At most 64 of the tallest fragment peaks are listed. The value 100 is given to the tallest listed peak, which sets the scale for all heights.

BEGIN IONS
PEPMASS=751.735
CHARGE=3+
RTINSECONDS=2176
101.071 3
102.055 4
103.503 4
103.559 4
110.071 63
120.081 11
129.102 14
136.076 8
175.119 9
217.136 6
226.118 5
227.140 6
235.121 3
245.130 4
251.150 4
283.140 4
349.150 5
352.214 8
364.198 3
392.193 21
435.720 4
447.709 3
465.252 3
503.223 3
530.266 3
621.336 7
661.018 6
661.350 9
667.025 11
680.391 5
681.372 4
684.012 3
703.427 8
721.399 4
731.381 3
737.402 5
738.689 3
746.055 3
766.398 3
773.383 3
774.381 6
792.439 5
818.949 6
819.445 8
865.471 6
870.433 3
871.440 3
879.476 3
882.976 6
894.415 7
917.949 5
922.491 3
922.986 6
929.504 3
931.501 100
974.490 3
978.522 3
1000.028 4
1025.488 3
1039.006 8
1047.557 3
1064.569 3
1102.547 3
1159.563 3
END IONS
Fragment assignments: 175.119 = y1 +R, 703.427 = y6, 352.214 = y6(2+), 680.391 = y12(2+), 737.402 = y13(2+) +N, 818.949 = y14(2+) +Y, 882.976 = y15(2+) +Q, 931.501 = y16(2+) +P, 621.336 = y16(3+), 1000.028 = y17(2+) +H, 667.025 = y17(3+), 392.193 = b3 +(+26)-DIH, 245.130 = b4(2+) +P, 894.415 = b7 +QYN, 447.709 = b7(2+), 1047.557 = y9-NH3, 922.491 = y16-H2O(2+), 922.986 = y16-NH3(2+), 227.140 = a2, 364.198 = a3, 746.055 = precursor-NH3(3+), 226.118 = int PQ, 235.121 = int HP, 251.150 = int IH, 503.223 = int PQYN, 101.071 = imm. Q, 110.071 = imm. H, 120.081 = imm. F, 136.076 = imm. Y, 819.445 = y14(2+) M+1
Candidate: (+26)-DIHPQYNPVVFVDITTGRR
Confidence: 80%
Other contenders: none close

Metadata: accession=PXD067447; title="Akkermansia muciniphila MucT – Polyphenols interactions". The sample derives from Akkermansia muciniphila ATCC BAA-835. Conditions of this sample: strain: MucT (ATCC BAA-835); material: cells; medium: basal medium; treatment: vehicle control; time: 21 h. Protein cleavage by trypsin. MS2 spectra: HCD, acquired on Orbitrap Exploris 480.